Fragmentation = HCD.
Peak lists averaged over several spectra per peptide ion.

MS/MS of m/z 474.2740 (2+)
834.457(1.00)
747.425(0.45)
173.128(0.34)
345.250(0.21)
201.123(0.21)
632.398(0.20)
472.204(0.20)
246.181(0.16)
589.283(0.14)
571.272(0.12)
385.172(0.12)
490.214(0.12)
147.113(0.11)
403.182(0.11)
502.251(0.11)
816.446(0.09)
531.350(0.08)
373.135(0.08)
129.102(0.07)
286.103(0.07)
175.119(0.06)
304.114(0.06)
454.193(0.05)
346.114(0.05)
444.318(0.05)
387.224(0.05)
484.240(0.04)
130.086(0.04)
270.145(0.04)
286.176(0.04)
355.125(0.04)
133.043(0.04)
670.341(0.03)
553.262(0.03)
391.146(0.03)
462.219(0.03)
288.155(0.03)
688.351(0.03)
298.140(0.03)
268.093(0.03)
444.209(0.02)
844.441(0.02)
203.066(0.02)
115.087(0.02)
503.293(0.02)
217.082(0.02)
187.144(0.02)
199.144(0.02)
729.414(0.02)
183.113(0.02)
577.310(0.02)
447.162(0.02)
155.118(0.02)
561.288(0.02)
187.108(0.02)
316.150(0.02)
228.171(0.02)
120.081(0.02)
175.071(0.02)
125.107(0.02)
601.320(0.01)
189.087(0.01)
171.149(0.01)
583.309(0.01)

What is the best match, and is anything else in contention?
ISDTSVVVK, probability 99%

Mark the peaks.
129.102: y1-H2O, 130.086: y1-NH3, 147.113: y1, 171.149: int(VV-CO), 173.128: a2, 175.071: int(SD-CO), 183.113: b2-H2O, 187.108: int(SV), 189.087: int(TS), 199.144: int(VV), 201.123: b2, 203.066: int(SD), 217.082: int(DT), 228.171: y2-H2O, 246.181: y2, 286.103: int(SDT-H2O), 286.176: int(SVV), 288.155: a3, 298.140: b3-H2O, 304.114: int(SDT), 316.150: b3, 345.250: y3, 387.224: int(TSVV), 391.146: int(SDTS), 403.182: int(DTSV), 444.318: y4, 531.350: y5, 632.398: y6, 729.414: y7-H2O, 747.425: y7, 816.446: y8-H2O, 834.457: y8